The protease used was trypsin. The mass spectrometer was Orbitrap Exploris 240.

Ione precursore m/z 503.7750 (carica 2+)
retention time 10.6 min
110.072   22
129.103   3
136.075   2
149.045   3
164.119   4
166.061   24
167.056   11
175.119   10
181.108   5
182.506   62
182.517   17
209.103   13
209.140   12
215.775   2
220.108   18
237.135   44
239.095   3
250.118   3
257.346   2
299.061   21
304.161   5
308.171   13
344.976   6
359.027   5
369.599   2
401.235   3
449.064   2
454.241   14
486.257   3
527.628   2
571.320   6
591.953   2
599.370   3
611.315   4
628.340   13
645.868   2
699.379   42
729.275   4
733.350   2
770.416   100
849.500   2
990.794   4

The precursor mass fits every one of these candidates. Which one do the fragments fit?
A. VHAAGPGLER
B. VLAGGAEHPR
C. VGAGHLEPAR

A fits best. Matches (b and y ions) = 9 for A, 2 for B and 2 for C.

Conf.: 99%
Peak annotations:
ion	m/z
imm H	110.07
y1	175.12
internal-HA-CO	181.11
internal-HA	209.10
a2	209.14
b2	237.14
y2	304.16
b3	308.17
y9²⁺	454.24
y5	571.32
y6-NH3	611.32
y6	628.34
y7	699.38
y8	770.42